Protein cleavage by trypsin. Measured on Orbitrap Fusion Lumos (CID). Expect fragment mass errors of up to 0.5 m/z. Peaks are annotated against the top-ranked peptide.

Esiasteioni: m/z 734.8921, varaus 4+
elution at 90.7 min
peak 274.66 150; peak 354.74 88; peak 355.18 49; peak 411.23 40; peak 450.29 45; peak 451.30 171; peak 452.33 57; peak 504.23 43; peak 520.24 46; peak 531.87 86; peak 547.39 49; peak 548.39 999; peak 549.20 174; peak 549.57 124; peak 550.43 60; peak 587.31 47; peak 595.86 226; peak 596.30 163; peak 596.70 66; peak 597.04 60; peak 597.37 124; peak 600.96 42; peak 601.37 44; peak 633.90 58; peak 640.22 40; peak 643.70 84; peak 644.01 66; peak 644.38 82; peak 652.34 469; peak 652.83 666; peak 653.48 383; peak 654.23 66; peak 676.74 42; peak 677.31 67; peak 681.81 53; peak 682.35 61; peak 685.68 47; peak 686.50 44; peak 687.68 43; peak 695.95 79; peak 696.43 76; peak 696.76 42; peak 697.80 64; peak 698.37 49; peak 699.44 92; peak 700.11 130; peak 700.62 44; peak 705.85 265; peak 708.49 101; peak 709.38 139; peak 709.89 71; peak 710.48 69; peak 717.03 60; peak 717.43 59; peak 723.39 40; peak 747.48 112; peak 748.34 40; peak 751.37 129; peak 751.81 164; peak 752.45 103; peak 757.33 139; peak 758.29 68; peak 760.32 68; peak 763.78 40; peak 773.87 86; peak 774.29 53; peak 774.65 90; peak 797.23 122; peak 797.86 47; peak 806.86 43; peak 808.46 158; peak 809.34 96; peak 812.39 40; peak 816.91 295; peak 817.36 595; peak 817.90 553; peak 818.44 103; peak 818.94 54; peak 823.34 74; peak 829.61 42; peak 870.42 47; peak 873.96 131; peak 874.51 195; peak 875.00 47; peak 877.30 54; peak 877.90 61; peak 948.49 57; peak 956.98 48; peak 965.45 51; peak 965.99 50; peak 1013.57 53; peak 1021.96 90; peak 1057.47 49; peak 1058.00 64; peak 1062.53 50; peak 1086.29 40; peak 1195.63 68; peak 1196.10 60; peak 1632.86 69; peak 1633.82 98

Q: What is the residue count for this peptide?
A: 21 residues in total.

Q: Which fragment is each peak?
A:
274.66  y2++
354.74  y3++
451.30  y1
452.33  y1 isotope
531.87  b7++
548.39  y2
549.20  y2 isotope
652.34  b9++
652.83  y9++
695.95  b10++
708.49  y3
709.38  y10++
747.48  b4
748.34  b4 isotope
751.37  b11-H2O++
773.87  y11++
816.91  b12++
817.90  y12++
823.34  y4
873.96  y13++
948.49  b6
1021.96  b16++
1062.53  b7
1632.86  b12
1633.82  y12

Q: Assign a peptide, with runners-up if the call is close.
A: (tmtpro)-TLDLSNNQLSEIPAELADC(cam)PK(tmtpro)
Probability correct: 99%

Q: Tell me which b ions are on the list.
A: b4, b6, b7, b9, b10, b12 and b16.